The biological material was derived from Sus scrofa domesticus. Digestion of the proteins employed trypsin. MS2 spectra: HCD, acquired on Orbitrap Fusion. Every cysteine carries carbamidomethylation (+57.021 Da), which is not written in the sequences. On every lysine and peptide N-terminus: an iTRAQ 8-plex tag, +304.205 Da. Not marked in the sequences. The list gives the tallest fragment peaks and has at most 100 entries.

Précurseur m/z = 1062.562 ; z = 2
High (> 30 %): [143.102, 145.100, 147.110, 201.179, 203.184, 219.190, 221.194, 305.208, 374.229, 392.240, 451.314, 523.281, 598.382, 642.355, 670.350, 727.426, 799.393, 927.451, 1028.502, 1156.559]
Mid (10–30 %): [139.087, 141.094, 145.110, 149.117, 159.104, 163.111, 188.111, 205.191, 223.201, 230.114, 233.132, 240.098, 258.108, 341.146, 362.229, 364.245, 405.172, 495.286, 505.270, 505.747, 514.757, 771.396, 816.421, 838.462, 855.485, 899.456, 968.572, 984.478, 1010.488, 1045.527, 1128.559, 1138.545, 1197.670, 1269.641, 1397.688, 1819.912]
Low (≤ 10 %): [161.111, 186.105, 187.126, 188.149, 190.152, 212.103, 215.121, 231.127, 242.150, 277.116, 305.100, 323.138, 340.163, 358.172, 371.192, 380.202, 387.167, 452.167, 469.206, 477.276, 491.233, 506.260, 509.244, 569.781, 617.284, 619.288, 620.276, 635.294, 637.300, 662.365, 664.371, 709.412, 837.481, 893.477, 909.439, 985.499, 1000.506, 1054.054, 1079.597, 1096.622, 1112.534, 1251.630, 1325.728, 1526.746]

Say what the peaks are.
212.103: int. QT-H2O, 230.114: int. QT, 240.098: int. EQ-H2O, 242.150: int. QI, 258.108: int. EQ, 277.116: int. FE, 340.163: int. QTQ-H2O, 358.172: int. QTQ, 364.245: a1, 371.192: int. IQE, 387.167: int. FEQ-H2O, 392.240: b1, 405.172: int. FEQ, 451.314: y1, 495.286: a2, 505.270: b2-H2O, 523.281: b2, 598.382: y2, 642.355: a3, 670.350: b3, 709.412: y3-H2O, 727.426: y3, 771.396: a4, 799.393: b4, 837.481: y4-H2O, 838.462: y4-NH3, 855.485: y4, 899.456: a5, 909.439: b5-H2O, 927.451: b5, 968.572: y5, 1000.506: a6, 1010.488: b6-H2O, 1028.502: b6, 1054.054: precursor-NH3^2, 1079.597: y6-NH3, 1096.622: y6, 1128.559: a7, 1138.545: b7-H2O, 1156.559: b7, 1197.670: y7, 1251.630: b8-H2O, 1269.641: b8, 1325.728: y8, 1397.688: b9, 1526.746: b10

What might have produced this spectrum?
  SMFEQTQIQEFK	firm, 99%

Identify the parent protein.
MYL2 (MYL2, Q8MHY0), residues 19 to 30.

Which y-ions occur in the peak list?
y1, y2, y3, y4, y5, y6, y7 and y8.

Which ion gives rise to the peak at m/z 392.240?
The peak at m/z 392.240 is assigned to b1, which represents the first residue (S), charge 1+.